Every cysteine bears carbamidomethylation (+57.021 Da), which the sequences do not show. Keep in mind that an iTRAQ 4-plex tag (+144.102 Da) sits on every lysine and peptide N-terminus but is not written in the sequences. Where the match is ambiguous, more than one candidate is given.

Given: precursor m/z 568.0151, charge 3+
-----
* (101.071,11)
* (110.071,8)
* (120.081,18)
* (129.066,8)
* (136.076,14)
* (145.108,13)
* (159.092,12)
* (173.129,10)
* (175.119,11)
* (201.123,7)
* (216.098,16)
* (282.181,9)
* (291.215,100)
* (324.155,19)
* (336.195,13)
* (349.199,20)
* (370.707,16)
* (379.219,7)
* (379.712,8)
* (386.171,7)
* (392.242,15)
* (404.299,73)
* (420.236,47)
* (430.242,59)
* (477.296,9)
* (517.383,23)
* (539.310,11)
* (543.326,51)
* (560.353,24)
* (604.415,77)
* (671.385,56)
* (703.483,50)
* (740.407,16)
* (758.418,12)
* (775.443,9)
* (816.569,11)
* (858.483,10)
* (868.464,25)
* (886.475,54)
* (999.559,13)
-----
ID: IGDLQSQIVSLLK
Chance of being right: 0.99
Chemical formula: C71[13C]6H136N18[15N]2O22
Precursor mass error: -2.7 ppm
Matched intensity: 71%
Bonds covered: 10 of 12
Protein match: Collagen alpha-3(VI) chain (Col6a3, E9PWQ3)
Measured neutral mass: 1701.023 Da
Order not shown by the fragments: I1-D3
Labelled peaks:
-----
* (101.071,11) "Q immonium"
* (110.071,8) "?"
* (120.081,18) "?"
* (129.066,8) "?"
* (136.076,14) "?"
* (145.108,13) "whole tag"
* (159.092,12) "?"
* (173.129,10) "internal SL-CO"
* (175.119,11) "?"
* (201.123,7) "internal SL"
* (216.098,16) "internal QS"
* (282.181,9) "?"
* (291.215,100) "y1"
* (324.155,19) "?"
* (336.195,13) "?"
* (349.199,20) "?"
* (370.707,16) "?"
* (379.219,7) "?"
* (379.712,8) "?"
* (386.171,7) "?"
* (392.242,15) "?"
* (404.299,73) "y2"
* (420.236,47) "?"
* (430.242,59) "b3"
* (477.296,9) "?"
* (517.383,23) "y3"
* (539.310,11) "?"
* (543.326,51) "b4"
* (560.353,24) "?"
* (604.415,77) "y4"
* (671.385,56) "b5"
* (703.483,50) "y5"
* (740.407,16) "b6-H2O"
* (758.418,12) "b6"
* (775.443,9) "?"
* (816.569,11) "y6"
* (858.483,10) "a7"
* (868.464,25) "b7-H2O"
* (886.475,54) "b7"
* (999.559,13) "b8"
-----

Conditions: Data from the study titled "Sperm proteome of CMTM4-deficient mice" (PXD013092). The origin of the sample is Mus musculus. Conditions of this sample: material: sperm; itraq mix: Cmtm4 knockout and wild type. Proteins were cut into peptides with trypsin. The instrument was Q Exactive.